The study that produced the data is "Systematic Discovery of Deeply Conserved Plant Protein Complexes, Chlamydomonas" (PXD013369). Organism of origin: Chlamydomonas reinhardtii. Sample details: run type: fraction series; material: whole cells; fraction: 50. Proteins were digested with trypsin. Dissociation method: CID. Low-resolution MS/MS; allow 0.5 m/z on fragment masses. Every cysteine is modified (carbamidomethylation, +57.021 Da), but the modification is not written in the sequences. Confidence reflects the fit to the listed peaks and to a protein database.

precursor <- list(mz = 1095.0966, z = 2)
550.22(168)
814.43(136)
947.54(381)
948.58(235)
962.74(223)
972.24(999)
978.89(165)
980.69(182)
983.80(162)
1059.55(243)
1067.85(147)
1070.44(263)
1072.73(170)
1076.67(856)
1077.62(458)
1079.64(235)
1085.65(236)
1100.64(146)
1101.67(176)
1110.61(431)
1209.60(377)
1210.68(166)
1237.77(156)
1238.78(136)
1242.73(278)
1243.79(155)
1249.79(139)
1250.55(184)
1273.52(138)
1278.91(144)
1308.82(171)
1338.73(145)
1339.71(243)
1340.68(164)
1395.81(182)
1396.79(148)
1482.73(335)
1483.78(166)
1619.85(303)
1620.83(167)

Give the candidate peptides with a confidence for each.
FVPIIHSSVVYPVIYDANR
Match confidence: 0.99

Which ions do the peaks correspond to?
{"y17^2": 972.24, "y9": 1110.61, "y8": 947.54, "y10": 1209.60, "y13": 1482.73, "y14": 1619.85, "b11": 1242.73, "b12": 1339.71, "b10": 1079.64, "y8 13C": 948.58, "b9": 980.69, "y12": 1395.81, "y11": 1308.82, "y14 13C": 1620.83, "y10 13C": 1210.68, "y13 13C": 1483.78, "b12 13C": 1340.68, "b11 13C": 1243.79, "y12 13C": 1396.79}

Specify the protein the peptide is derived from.
phenylalanine--tRNA ligase (CHLRE_13g603900v5, A0A2K3D1B0), residues 223 to 241.